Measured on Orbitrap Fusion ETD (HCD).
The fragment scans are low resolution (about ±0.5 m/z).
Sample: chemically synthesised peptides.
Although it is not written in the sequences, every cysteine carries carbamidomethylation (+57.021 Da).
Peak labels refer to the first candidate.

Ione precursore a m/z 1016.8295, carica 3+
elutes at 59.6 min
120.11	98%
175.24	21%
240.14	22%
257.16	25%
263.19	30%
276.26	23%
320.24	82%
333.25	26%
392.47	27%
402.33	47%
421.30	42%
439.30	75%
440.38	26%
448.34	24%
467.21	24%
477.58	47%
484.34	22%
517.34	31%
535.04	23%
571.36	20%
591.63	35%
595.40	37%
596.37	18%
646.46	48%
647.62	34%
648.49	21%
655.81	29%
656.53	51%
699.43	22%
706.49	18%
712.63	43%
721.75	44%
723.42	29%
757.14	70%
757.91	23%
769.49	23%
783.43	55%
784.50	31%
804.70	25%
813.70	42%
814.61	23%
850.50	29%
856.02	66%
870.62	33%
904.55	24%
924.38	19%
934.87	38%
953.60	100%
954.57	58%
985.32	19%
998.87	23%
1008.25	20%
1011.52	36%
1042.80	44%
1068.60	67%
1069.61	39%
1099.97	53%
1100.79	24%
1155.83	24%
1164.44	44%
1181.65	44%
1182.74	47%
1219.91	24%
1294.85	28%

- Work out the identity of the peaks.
  imm F = 120.11, y1+ = 175.24, b2+ = 263.19, b3+ = 320.24, y6++ = 392.47, y3+ = 402.33, b4+ = 467.21, y8++ = 477.58, y4+ = 517.34, y9++ = 535.04, y10++ or b10++ = 591.63, b5+ = 595.40, b5+ isotope = 596.37, y5+ = 646.46, b6+ = 723.42, y13++ = 757.14, y6+ = 783.43, y6+ isotope = 784.50, b14++ or y14-H2O++ = 804.70, y14++ = 813.70, y16++ or b16++ = 934.87, y8+ = 953.60, y8+ isotope = 954.57, y17++ = 998.87, y9+ = 1068.60, y9+ isotope = 1069.61, y19++ = 1099.97, y10+ = 1181.65, y11+ = 1294.85

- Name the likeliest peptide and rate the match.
  FDGFQQQDSQELLAFLLDGLHEDLNR
Chance of being right: 99%